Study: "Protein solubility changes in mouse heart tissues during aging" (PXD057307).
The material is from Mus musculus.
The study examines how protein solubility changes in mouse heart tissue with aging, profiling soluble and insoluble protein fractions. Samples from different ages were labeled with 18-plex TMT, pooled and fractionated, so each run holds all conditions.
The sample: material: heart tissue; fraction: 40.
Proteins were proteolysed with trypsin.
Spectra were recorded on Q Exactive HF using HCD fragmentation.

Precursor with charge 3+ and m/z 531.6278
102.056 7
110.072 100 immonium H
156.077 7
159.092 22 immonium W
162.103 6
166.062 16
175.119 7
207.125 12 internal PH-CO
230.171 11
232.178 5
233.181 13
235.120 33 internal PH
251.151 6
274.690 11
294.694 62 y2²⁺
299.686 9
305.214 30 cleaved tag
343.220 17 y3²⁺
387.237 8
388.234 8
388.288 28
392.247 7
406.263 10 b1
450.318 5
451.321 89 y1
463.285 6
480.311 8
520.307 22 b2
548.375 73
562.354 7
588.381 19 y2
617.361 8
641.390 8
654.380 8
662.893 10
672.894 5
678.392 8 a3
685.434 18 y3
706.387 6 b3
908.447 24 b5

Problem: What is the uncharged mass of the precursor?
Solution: 1591.862 Da, calculated as (m/z − 1.00728) × 3.

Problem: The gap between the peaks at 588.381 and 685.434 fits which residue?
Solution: With a residue mass of 97.053, proline (P) matches the gap of 97.053.

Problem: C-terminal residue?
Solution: K, that is, lysine.

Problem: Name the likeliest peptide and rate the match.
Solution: (+304.21)-TNWSDPHK(+304.21)
Est. probability: 0.98

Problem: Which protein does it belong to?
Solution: L-xylulose reductase (Dcxr, Q91X52), residues 189 to 196.

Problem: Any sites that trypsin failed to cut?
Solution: There are none.

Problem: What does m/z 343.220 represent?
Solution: You are looking at y3²⁺ at m/z 343.220, which corresponds to the last 3 residues (PHK), charge 2+.